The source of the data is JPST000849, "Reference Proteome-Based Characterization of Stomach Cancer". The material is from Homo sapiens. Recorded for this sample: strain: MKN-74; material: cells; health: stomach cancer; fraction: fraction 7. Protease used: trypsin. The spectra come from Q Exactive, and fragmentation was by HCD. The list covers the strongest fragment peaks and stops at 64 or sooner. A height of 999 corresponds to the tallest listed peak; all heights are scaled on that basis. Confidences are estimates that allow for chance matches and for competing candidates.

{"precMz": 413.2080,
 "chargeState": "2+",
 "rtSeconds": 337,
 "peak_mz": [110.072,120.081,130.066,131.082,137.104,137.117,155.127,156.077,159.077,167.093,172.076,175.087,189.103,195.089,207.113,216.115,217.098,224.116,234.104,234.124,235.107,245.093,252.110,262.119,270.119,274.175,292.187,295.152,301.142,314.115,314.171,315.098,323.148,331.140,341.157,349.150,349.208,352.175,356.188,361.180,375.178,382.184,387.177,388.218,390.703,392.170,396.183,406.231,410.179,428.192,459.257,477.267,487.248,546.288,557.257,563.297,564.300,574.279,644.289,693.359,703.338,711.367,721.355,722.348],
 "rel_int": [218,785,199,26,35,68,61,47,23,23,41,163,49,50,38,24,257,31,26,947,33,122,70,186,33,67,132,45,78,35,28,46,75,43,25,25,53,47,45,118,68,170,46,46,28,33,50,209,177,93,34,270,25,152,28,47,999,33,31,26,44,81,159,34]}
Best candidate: NFSAGGHK[+8.0142] [almost certain]
Chemical formula: C29[13C]6H52N10[15N]2O11; Calculated monoisotopic mass: 824.4020 Da; Share of listed intensity explained: 70%
Labelled peaks:
ion	m/z
immonium H	110.072
immonium F	120.081
internal SA-CO	131.082
y1-H2O	137.117
y1	155.127
internal SA	159.077
internal GH-CO	167.093
internal GH	195.089
internal FS-CO	207.113
internal FS-H2O	217.098
a2	234.124
internal FS	235.107
b2-NH3	245.093
internal GGH	252.110
b2	262.119
y2-H2O	274.175
y2	292.187
internal AGGH	323.148
b3-H2O	331.140
b3	349.150
y3	349.208
y7^2	356.188
y4-H2O	388.218
y4	406.231
y5	477.267
y6-H2O	546.288
y6	564.300
y7-H2O	693.359
y7	711.367